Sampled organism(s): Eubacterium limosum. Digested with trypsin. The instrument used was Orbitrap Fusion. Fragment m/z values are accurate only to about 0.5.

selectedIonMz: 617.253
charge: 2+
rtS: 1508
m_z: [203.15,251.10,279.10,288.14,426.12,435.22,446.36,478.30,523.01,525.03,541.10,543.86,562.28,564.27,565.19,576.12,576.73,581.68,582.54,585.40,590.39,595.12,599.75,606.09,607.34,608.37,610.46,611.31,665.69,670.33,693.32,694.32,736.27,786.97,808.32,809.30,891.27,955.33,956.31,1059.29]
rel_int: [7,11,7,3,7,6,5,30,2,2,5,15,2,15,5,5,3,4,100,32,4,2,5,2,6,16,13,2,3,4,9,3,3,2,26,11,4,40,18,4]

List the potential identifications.
  FMM[Oxidation]DEEM[Oxidation]LR (very high)

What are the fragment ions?
251.10 [a2], 279.10 [b2], 288.14 [y2], 426.12 [b3], 435.22 [y3], 478.30 [y7 2+], 541.10 [b4], 543.86 [y8 2+], 564.27 [y4], 565.19 [y4 M+1], 608.37 [p-H2O 2+], 670.33 [b5], 693.32 [y5], 694.32 [y5 M+1], 808.32 [y6], 809.30 [y6 M+1], 955.33 [y7], 956.31 [y7 M+1], 1059.29 [b8]

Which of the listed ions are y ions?
y2, y3, y4, y5, y6, y7 and y8.

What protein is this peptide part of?
Trimethylamine methyltransferase (B2M23_02255, A0AAC9QRJ9), residues 371 to 379 (shared; other genes: 1).

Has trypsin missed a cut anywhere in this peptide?
No, none.

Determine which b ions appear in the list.
b2, b3, b4, b5 and b8.